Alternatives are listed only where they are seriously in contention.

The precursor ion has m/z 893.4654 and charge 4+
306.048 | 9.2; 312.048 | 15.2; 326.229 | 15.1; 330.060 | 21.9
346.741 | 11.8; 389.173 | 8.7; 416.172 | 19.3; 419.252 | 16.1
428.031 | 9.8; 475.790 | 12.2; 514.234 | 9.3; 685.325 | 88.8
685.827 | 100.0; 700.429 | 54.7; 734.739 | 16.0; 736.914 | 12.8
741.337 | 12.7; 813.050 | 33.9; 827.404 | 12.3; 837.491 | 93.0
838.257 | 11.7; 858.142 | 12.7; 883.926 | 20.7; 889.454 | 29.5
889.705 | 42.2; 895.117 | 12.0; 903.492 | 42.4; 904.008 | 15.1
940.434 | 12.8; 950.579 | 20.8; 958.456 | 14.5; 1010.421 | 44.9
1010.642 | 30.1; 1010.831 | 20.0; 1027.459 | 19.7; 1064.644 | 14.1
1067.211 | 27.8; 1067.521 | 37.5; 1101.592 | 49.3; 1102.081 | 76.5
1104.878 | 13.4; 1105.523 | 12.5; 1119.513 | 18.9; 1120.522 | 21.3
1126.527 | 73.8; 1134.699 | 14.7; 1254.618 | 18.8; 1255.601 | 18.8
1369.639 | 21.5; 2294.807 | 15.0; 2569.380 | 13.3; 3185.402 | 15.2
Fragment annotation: y7 700.429, y8 837.491, y8^2 419.252, y9 950.579, y9^2 475.790, y11 1134.699, y17^2 903.492, y21^2 1101.592, y21^3 734.739, b8 940.434, b9 1027.459, b9^2 514.234, b10 1126.527, b11 1254.618, b12 1369.639, b12^2 685.325, b20^2 1119.513, b22^3 813.050, b9-NH3 1010.421, b12^2 iso1 685.827
Best match: (pyro)-QMQGRLENSVKDPDALNTQEQAALLHAANALIK
Confidence: 0.90
PTMs: cyclisation to pyroglutamate on the N-terminus
Chemical formula: C152H252N46O51S
Monoisotopic mass: 3569.8260 Da
Matched intensity: 55%
Cleavages seen: 11 of 32
Protein match: Alpha2 macroglobulin domain-containing extracellular protein (CCNA_03686, A0A0H3CDR9)
Location: 1449-1481
Organism: Caulobacter vibrioides
Stretches of unproven order: Q1-N8, P13-L16, N17-E20, Q21-A22, A23-L24, A27-K33

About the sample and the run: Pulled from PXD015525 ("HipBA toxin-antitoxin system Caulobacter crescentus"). The sample was sourced from Caulobacter vibrioides NA1000. Conditions of this sample: strain: NA1000; material: cells; genotype: wild type; time: exponential phase; medium: PYE; extract: SCX fraction, IMAC phosphopeptide enrichment. The protease used was trypsin. The mass spectrometer used was Q Exactive, with HCD as the fragmentation method.